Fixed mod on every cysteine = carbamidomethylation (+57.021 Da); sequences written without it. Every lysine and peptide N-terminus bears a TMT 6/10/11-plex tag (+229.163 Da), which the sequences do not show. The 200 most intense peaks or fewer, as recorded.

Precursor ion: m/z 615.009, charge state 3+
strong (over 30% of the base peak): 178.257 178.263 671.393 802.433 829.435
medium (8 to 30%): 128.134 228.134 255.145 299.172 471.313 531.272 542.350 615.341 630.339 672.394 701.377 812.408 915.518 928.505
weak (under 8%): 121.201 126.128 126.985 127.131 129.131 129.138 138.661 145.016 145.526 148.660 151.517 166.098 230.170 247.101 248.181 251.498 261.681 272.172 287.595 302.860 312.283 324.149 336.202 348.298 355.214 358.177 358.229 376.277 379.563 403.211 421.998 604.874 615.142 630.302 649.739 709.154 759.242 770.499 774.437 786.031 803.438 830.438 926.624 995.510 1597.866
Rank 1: QLAEMLVQAVQMPR 99%
Formula: C77[13C]4H140N21[15N]O22S2; Calculated mass: 1842.0059 Da; Bond coverage: 12 of 13; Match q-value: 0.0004; Precursor neutral mass: 1842.005 Da; Stretches of unproven order: P13-R14
Fragment annotation:
  126.128 reporter
  127.131 reporter
  128.134 reporter
  129.131 reporter
  129.138 reporter
  228.134 VQ internal
  230.170 intact tag
  255.145 y2-NH3
  272.172 y2
  299.172 VQA internal
  358.229 b1
  403.211 y3
  471.313 b2
  531.272 y4
  542.350 b3
  630.339 y5
  671.393 b4
  672.394 b4 isotope
  701.377 y6
  774.437 a5
  802.433 b5
  803.438 b5 isotope
  812.408 y7-NH3
  829.435 y7
  830.438 y7 isotope
  915.518 b6
  928.505 y8

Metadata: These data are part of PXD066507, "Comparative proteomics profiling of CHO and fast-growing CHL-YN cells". Sample source (organism): Cricetulus griseus. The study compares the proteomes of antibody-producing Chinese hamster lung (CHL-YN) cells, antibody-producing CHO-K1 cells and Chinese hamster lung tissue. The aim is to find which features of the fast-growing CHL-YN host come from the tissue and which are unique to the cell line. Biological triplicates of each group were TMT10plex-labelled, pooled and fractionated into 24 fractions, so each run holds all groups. Recorded for this sample: tmt channels: CHO-K1-IgG cells, CHL-YN-IgG cells, lung tissue (triplicates); fraction: 23. The digest was prepared with trypsin. Acquisition: HCD on Orbitrap Fusion Lumos.